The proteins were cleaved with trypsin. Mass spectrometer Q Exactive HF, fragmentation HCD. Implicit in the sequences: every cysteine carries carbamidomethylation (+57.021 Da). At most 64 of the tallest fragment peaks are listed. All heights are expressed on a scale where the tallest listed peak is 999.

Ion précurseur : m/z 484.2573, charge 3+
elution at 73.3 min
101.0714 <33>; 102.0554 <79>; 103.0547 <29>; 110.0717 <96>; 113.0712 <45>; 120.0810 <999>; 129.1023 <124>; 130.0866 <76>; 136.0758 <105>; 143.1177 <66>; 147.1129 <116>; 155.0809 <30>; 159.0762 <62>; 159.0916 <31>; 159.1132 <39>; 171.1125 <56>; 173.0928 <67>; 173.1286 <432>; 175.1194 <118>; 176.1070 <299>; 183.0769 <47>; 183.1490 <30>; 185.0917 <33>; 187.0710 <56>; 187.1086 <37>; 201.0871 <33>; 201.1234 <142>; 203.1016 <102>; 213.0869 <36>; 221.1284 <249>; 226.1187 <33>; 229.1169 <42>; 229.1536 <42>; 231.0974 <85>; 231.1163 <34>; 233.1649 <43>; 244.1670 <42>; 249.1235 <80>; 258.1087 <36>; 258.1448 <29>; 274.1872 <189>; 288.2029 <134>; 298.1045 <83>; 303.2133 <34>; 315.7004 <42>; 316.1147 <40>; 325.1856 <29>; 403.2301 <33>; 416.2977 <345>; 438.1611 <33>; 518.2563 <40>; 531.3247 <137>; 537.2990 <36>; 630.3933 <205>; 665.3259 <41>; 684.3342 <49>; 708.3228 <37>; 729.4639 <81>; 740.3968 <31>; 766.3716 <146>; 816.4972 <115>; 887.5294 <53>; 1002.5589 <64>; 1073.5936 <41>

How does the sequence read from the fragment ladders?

Since the precursor at m/z 484.2573 has charge 3+, its neutral mass is 1449.750 Da.

y fragments, read from the C-terminus, starting with one water and one proton (19.018):
y1 147.1129: +128.0951 = K
y2 303.2133: +156.1004 = R
y3 416.2977: +113.0844 = L/I
y4 531.3247: +115.0270 = D
y5 630.3933: +99.0686 = V
y6 729.4639: +99.0706 = V
y7 816.4972: +87.0333 = S
y8 887.5294: +71.0322 = A
y9 1002.5589: +115.0295 = D
y10 1073.5936: +71.0347 = A
From the final y ion to the whole peptide (MH+): 377.16 = an unread stretch

So far the sequence reads (377.16 Da)ADASVVDLRK, with masses in place of the unread parts. L = Leu or Ile.

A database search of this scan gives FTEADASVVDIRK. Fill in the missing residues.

The gap of 377.16 is FTE, calculated 377.159.
The whole peptide comes to 1449.746 Da, against 1449.750 measured.

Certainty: secure
Fragment matches: 102.0554 (E immonium), 120.0810 (F immonium), 129.1023 (y1-18), 130.0866 (y1-17), 147.1129 (y1), 159.0762 (internal-AS), 159.1132 (internal-SV-28), 173.0928 (internal-EA-28), 183.0769 (internal-EA-18), 187.0710 (internal-AD), 187.1086 (internal-SV), 201.0871 (internal-EA), 201.1234 (internal-DI-28), 203.1016 (internal-TE-28), 213.0869 (internal-TE-18), 221.1284 (a2), 229.1169 (internal-DI), 231.0974 (internal-TE), 249.1235 (b2), 258.1087 (internal-ADA), 258.1448 (internal-ASV), 298.1045 (internal-EAD-18), 303.2133 (y2), 315.7004 (y5^2+), 316.1147 (internal-EAD), 416.2977 (y3), 531.3247 (y4), 537.2990 (y10^2+), 630.3933 (y5), 729.4639 (y6), 816.4972 (y7), 887.5294 (y8), 1002.5589 (y9), 1073.5936 (y10)